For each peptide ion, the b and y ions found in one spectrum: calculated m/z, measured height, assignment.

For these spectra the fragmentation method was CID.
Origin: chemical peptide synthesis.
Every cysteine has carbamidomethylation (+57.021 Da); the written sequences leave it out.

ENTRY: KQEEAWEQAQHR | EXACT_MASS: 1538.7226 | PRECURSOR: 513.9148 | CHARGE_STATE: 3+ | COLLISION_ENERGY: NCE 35
│ ProductMz │ Int. [%] │ Ion │
│ 156.593 │ 1 │ y2++ │
│ 175.119 │ 11 │ y1 │
│ 220.622 │ 1 │ y3++ │
│ 256.140 │ 3 │ y4++ │
│ 257.161 │ 2 │ b2 │
│ 258.127 │ 7 │ b4++ │
│ 312.178 │ 20 │ y2 │
│ 320.170 │ 8 │ y5++ │
│ 384.691 │ 7 │ y6++ │
│ 386.203 │ 9 │ b3 │
│ 386.685 │ 9 │ b6++ │
│ 440.236 │ 32 │ y3 │
│ 451.206 │ 8 │ b7++ │
│ 477.731 │ 9 │ y7++ │
│ 511.274 │ 3 │ y4 │
│ 513.249 │ 1 │ y8++ │
│ 515.235 │ 1 │ b8++ │
│ 515.246 │ 1 │ b4 │
│ 550.754 │ 4 │ b9++ │
│ 577.771 │ 7 │ y9++ │
│ 586.283 │ 24 │ b5 │
│ 614.783 │ 1 │ b10++ │
│ 639.332 │ 42 │ y5 │
│ 642.292 │ 40 │ y10++ │
│ 683.313 │ 12 │ b11++ │
│ 706.321 │ 100 │ y11++ │
│ 768.375 │ 19 │ y6 │
│ 772.362 │ 25 │ b6 │
│ 901.405 │ 13 │ b7 │
│ 954.454 │ 2 │ y7 │
│ 1025.491 │ 1 │ y8 │
│ 1029.464 │ 3 │ b8 │
│ 1100.501 │ 1 │ b9 │
│ 1154.534 │ 1 │ y9 │
│ 1228.559 │ 1 │ b10 │
END

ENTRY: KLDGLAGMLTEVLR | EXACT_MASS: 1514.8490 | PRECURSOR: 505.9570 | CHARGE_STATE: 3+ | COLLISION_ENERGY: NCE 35
│ ProductMz │ Int. [%] │ Ion │
│ 175.119 │ 10 │ y1 │
│ 179.110 │ 1 │ b3++ │
│ 194.139 │ 1 │ y3++ │
│ 242.186 │ 3 │ b2 │
│ 258.661 │ 2 │ y4++ │
│ 264.163 │ 1 │ b5++ │
│ 288.203 │ 19 │ y2 │
│ 299.682 │ 4 │ b6++ │
│ 309.184 │ 21 │ y5++ │
│ 328.192 │ 2 │ b7++ │
│ 357.213 │ 31 │ b3 │
│ 365.727 │ 18 │ y6++ │
│ 387.271 │ 37 │ y3 │
│ 393.713 │ 15 │ b8++ │
│ 414.235 │ 2 │ b4 │
│ 431.247 │ 4 │ y7++ │
│ 450.255 │ 95 │ b9++ │
│ 459.758 │ 5 │ y8++ │
│ 500.778 │ 1 │ b10++ │
│ 516.314 │ 49 │ y4 │
│ 527.319 │ 13 │ b5 │
│ 565.300 │ 22 │ b11++ │
│ 580.329 │ 2 │ y11++ │
│ 598.356 │ 11 │ b6 │
│ 614.834 │ 20 │ b12++ │
│ 617.362 │ 100 │ y5 │
│ 637.842 │ 3 │ y12++ │
│ 655.377 │ 31 │ b7 │
│ 671.376 │ 31 │ b13++ │
│ 694.384 │ 3 │ y13++ │
│ 730.446 │ 23 │ y6 │
│ 786.418 │ 49 │ b8 │
│ 861.486 │ 1 │ y7 │
│ 899.502 │ 16 │ b9 │
│ 918.508 │ 1 │ y8 │
│ 989.545 │ 1 │ y9 │
│ 1000.550 │ 2 │ b10 │
│ 1102.629 │ 1 │ y10 │
│ 1129.592 │ 1 │ b11 │
│ 1159.650 │ 1 │ y11 │
│ 1228.661 │ 1 │ b12 │
END

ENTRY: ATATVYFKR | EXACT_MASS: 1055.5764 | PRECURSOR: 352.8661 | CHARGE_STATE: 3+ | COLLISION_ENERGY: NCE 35
│ ProductMz │ Int. [%] │ Ion │
│ 152.111 │ 1 │ y2++ │
│ 173.092 │ 10 │ b2 │
│ 175.119 │ 1 │ y1 │
│ 244.129 │ 1 │ b3 │
│ 303.214 │ 1 │ y2 │
│ 307.176 │ 2 │ y4++ │
│ 345.177 │ 1 │ b4 │
│ 356.711 │ 1 │ y5++ │
│ 407.235 │ 7 │ y6++ │
│ 441.740 │ 1 │ b8++ │
│ 442.753 │ 100 │ y7++ │
│ 450.282 │ 1 │ y3 │
│ 493.277 │ 10 │ y8++ │
│ 607.309 │ 1 │ b6 │
│ 613.346 │ 1 │ y4 │
│ 712.414 │ 1 │ y5 │
│ 754.377 │ 1 │ b7 │
│ 813.462 │ 1 │ y6 │
END

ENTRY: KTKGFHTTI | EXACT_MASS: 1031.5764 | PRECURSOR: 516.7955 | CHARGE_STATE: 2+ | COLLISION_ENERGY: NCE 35
│ ProductMz │ Int. [%] │ Ion │
│ 230.150 │ 12 │ b2 │
│ 233.150 │ 18 │ y2 │
│ 236.132 │ 1 │ y4++ │
│ 281.671 │ 1 │ b5++ │
│ 334.197 │ 7 │ y3 │
│ 350.200 │ 3 │ b6++ │
│ 358.245 │ 11 │ b3 │
│ 400.724 │ 19 │ b7++ │
│ 402.224 │ 5 │ y7++ │
│ 415.266 │ 3 │ b4 │
│ 451.248 │ 100 │ b8++ │
│ 452.748 │ 20 │ y8++ │
│ 471.256 │ 16 │ y4 │
│ 562.335 │ 14 │ b5 │
│ 618.325 │ 3 │ y5 │
│ 675.346 │ 19 │ y6 │
│ 699.394 │ 35 │ b6 │
│ 800.441 │ 26 │ b7 │
│ 803.441 │ 22 │ y7 │
│ 901.489 │ 3 │ b8 │
│ 904.489 │ 42 │ y8 │
END

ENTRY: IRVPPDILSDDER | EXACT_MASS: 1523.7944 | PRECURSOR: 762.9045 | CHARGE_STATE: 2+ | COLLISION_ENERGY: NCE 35
│ ProductMz │ Int. [%] │ Ion │
│ 270.192 │ 9 │ b2 │
│ 304.162 │ 64 │ y2 │
│ 369.261 │ 6 │ b3 │
│ 396.242 │ 2 │ b7++ │
│ 419.188 │ 16 │ y3 │
│ 424.211 │ 2 │ y7++ │
│ 466.314 │ 2 │ b4 │
│ 481.725 │ 2 │ y8++ │
│ 496.300 │ 2 │ b9++ │
│ 530.251 │ 3 │ y9++ │
│ 534.215 │ 6 │ y4 │
│ 553.814 │ 2 │ b10++ │
│ 563.366 │ 2 │ b5 │
│ 578.778 │ 11 │ y10++ │
│ 611.327 │ 3 │ b11++ │
│ 621.247 │ 6 │ y5 │
│ 628.312 │ 3 │ y11++ │
│ 675.849 │ 4 │ b12++ │
│ 678.393 │ 72 │ b6 │
│ 706.362 │ 3 │ y12++ │
│ 734.332 │ 21 │ y6 │
│ 791.477 │ 7 │ b7 │
│ 847.416 │ 60 │ y7 │
│ 904.561 │ 6 │ b8 │
│ 962.443 │ 3 │ y8 │
│ 991.594 │ 1 │ b9 │
│ 1059.495 │ 4 │ y9 │
│ 1106.620 │ 25 │ b10 │
│ 1156.548 │ 21 │ y10 │
│ 1221.647 │ 100 │ b11 │
│ 1255.616 │ 9 │ y11 │
│ 1350.690 │ 10 │ b12 │
END

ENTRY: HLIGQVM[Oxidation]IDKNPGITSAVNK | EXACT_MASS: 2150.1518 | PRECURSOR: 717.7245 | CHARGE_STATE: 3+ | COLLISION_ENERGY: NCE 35
│ ProductMz │ Int. [%] │ Ion │
│ 211.132 │ 1 │ b4++ │
│ 216.134 │ 1 │ y4++ │
│ 251.150 │ 13 │ b2 │
│ 261.156 │ 4 │ y2 │
│ 275.161 │ 1 │ b5++ │
│ 310.174 │ 1 │ y6++ │
│ 360.224 │ 2 │ y3 │
│ 364.234 │ 3 │ b3 │
│ 395.227 │ 2 │ y8++ │
│ 398.213 │ 6 │ b7++ │
│ 421.256 │ 3 │ b4 │
│ 431.261 │ 4 │ y4 │
│ 443.753 │ 10 │ y9++ │
│ 454.755 │ 1 │ b8++ │
│ 500.775 │ 4 │ y10++ │
│ 512.268 │ 5 │ b9++ │
│ 518.293 │ 3 │ y5 │
│ 549.314 │ 4 │ b5 │
│ 564.822 │ 9 │ y11++ │
│ 576.316 │ 2 │ b10++ │
│ 619.341 │ 13 │ y6 │
│ 622.336 │ 4 │ y12++ │
│ 633.337 │ 20 │ b11++ │
│ 648.383 │ 12 │ b6 │
│ 678.878 │ 6 │ y13++ │
│ 681.864 │ 11 │ b12++ │
│ 732.425 │ 7 │ y7 │
│ 752.395 │ 2 │ y14++ │
│ 766.916 │ 11 │ b14++ │
│ 789.446 │ 12 │ y8 │
│ 795.418 │ 4 │ b7 │
│ 801.930 │ 4 │ y15++ │
│ 817.440 │ 5 │ b15++ │
│ 865.959 │ 1 │ y16++ │
│ 886.499 │ 32 │ y9 │
│ 894.470 │ 25 │ y17++ │
│ 896.475 │ 8 │ b17++ │
│ 908.502 │ 6 │ b8 │
│ 946.009 │ 11 │ b18++ │
│ 951.012 │ 100 │ y18++ │
│ 1000.542 │ 15 │ y10 │
│ 1007.554 │ 22 │ y19++ │
│ 1023.529 │ 13 │ b9 │
│ 1128.637 │ 3 │ y11 │
│ 1151.624 │ 7 │ b10 │
│ 1243.664 │ 2 │ y12 │
│ 1265.667 │ 2 │ b11 │
│ 1532.825 │ 1 │ b14 │
END

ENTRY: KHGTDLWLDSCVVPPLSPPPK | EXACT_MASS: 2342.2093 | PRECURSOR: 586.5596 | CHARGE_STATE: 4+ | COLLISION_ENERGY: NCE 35
│ ProductMz │ Int. [%] │ Ion │
│ 171.113 │ 1 │ y3++ │
│ 218.119 │ 1 │ b6+++ │
│ 219.639 │ 1 │ y4++ │
│ 244.166 │ 1 │ y2 │
│ 263.155 │ 1 │ y5++ │
│ 266.161 │ 1 │ b2 │
│ 270.132 │ 1 │ b5++ │
│ 280.145 │ 1 │ b7+++ │
│ 323.183 │ 1 │ b3 │
│ 326.674 │ 1 │ b6++ │
│ 341.218 │ 1 │ y3 │
│ 356.182 │ 1 │ b9+++ │
│ 368.224 │ 2 │ y7++ │
│ 385.193 │ 1 │ b10+++ │
│ 416.750 │ 80 │ y8++ │
│ 419.714 │ 2 │ b7++ │
│ 424.230 │ 1 │ b4 │
│ 438.271 │ 2 │ y4 │
│ 438.536 │ 2 │ b11+++ │
│ 466.284 │ 3 │ y9++ │
│ 471.559 │ 8 │ b12+++ │
│ 476.256 │ 3 │ b8++ │
│ 515.818 │ 2 │ y10++ │
│ 525.303 │ 4 │ y5 │
│ 533.769 │ 2 │ b9++ │
│ 536.933 │ 5 │ b14+++ │
│ 539.257 │ 2 │ b5 │
│ 569.284 │ 10 │ b15+++ │
│ 577.285 │ 15 │ b10++ │
│ 638.387 │ 1 │ y6 │
│ 639.350 │ 1 │ y12++ │
│ 652.341 │ 1 │ b6 │
│ 657.301 │ 16 │ b11++ │
│ 668.340 │ 2 │ b18+++ │
│ 696.863 │ 3 │ y13++ │
│ 700.691 │ 5 │ b19+++ │
│ 706.835 │ 78 │ b12++ │
│ 733.042 │ 2 │ b20+++ │
│ 735.440 │ 6 │ y7 │
│ 739.045 │ 2 │ y20+++ │
│ 753.405 │ 1 │ y14++ │
│ 756.369 │ 100 │ b13++ │
│ 804.896 │ 1 │ b14++ │
│ 832.493 │ 39 │ y8 │
│ 838.421 │ 1 │ b7 │
│ 846.445 │ 1 │ y15++ │
│ 853.422 │ 1 │ b15++ │
│ 909.964 │ 1 │ b16++ │
│ 931.561 │ 1 │ y9 │
│ 951.505 │ 1 │ b8 │
│ 953.480 │ 1 │ b17++ │
│ 960.500 │ 1 │ y17++ │
│ 1050.533 │ 1 │ b19++ │
│ 1066.532 │ 1 │ b9 │
│ 1412.663 │ 1 │ b12 │
│ 1511.731 │ 1 │ b13 │
END

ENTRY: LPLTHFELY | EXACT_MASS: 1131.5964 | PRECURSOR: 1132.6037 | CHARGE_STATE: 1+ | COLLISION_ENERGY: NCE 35
│ ProductMz │ Int. [%] │ Ion │
│ 324.228 │ 1 │ b3 │
│ 424.208 │ 1 │ y3 │
│ 425.276 │ 1 │ b4 │
│ 562.335 │ 10 │ b5 │
│ 571.276 │ 1 │ y4 │
│ 708.335 │ 11 │ y5 │
│ 709.403 │ 21 │ b6 │
│ 809.383 │ 17 │ y6 │
│ 838.446 │ 54 │ b7 │
│ 922.467 │ 4 │ y7 │
│ 951.530 │ 100 │ b8 │
│ 1019.520 │ 7 │ y8 │
END

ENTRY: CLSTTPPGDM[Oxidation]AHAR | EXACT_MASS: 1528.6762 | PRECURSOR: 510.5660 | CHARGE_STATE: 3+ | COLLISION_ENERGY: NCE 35
│ ProductMz │ Int. [%] │ Ion │
│ 175.119 │ 1 │ y1 │
│ 192.111 │ 1 │ y3++ │
│ 246.156 │ 26 │ y2 │
│ 274.122 │ 16 │ b2 │
│ 301.147 │ 2 │ y5++ │
│ 358.661 │ 1 │ y6++ │
│ 361.154 │ 7 │ b3 │
│ 383.215 │ 1 │ y3 │
│ 387.172 │ 1 │ y7++ │
│ 435.698 │ 3 │ y8++ │
│ 454.252 │ 6 │ y4 │
│ 462.202 │ 3 │ b4 │
│ 484.224 │ 100 │ y9++ │
│ 534.748 │ 20 │ y10++ │
│ 563.249 │ 4 │ b5 │
│ 585.272 │ 13 │ y11++ │
│ 601.287 │ 2 │ y5 │
│ 628.788 │ 62 │ y12++ │
│ 642.771 │ 1 │ b12++ │
│ 660.302 │ 1 │ b6 │
│ 678.290 │ 1 │ b13++ │
│ 685.330 │ 2 │ y13++ │
│ 716.314 │ 1 │ y6 │
│ 757.355 │ 1 │ b7 │
│ 773.336 │ 1 │ y7 │
│ 814.376 │ 1 │ b8 │
│ 870.389 │ 3 │ y8 │
│ 929.403 │ 1 │ b9 │
│ 967.441 │ 3 │ y9 │
│ 1068.489 │ 1 │ y10 │
│ 1147.476 │ 1 │ b11 │
│ 1169.537 │ 1 │ y11 │
│ 1256.569 │ 1 │ y12 │
END